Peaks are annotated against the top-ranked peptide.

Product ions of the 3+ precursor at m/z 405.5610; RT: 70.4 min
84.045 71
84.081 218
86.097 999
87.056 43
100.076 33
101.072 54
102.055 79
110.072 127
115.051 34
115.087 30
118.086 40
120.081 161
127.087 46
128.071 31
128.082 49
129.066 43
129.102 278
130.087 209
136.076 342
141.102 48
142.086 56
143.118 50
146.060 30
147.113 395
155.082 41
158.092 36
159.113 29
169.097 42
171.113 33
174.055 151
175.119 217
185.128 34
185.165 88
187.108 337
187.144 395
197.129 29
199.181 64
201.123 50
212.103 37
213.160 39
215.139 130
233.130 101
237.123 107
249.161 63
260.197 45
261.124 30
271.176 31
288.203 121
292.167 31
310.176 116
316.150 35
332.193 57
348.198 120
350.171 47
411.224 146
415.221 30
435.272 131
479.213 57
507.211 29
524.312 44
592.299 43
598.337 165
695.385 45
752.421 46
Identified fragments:
84.045  Imm-E-H2O
84.081  Imm-K-NH3
86.097  Imm-L/I
102.055  Imm-E
129.102  y1-H2O
130.087  y1-NH3
136.076  Imm-Y
147.113  y1
249.161  a2
292.167  y2-H2O
310.176  y2
411.224  y3
415.221  internal K[+58.0055]EV
479.213  internal YK[+58.0055]E
524.312  y4
592.299  b4
752.421  y6
Likeliest peptide: LYK[+58.0055]EVITYK
Assignment confidence: moderate
Alternatives: nothing close
Neutral mass: 1213.661 Da

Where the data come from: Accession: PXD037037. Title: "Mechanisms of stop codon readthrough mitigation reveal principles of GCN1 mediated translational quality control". Species in the dataset: Caenorhabditis elegans and Homo sapiens. Digest: trypsin. Run on Q Exactive HF, fragmented with HCD.